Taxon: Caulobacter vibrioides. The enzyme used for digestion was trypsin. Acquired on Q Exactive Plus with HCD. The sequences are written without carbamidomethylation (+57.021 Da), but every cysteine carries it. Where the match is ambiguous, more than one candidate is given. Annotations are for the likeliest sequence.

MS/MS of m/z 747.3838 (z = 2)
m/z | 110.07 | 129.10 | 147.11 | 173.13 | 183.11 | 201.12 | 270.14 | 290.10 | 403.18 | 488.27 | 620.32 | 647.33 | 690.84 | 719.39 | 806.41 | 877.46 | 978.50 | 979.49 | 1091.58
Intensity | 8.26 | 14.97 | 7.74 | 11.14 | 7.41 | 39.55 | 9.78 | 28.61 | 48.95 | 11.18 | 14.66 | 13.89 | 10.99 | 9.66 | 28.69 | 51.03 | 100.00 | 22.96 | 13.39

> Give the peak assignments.
147.11: y1 +K
620.32: y5
719.39: y6 +V
806.41: y7 +S
877.46: y8 +A
978.50: y9 +T
1091.58: y10 +I
647.33: y12^2+ +SD
690.84: y13^2+ +S
201.12: b2 +LS
403.18: b4 +SD
129.10: y1-H2O
183.11: b2-H2O
270.14: b3-H2O
173.13: a2
290.10: int SSD

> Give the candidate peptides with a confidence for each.
LSSDITASVNCAKK
How sure: 99%
Next best: none in contention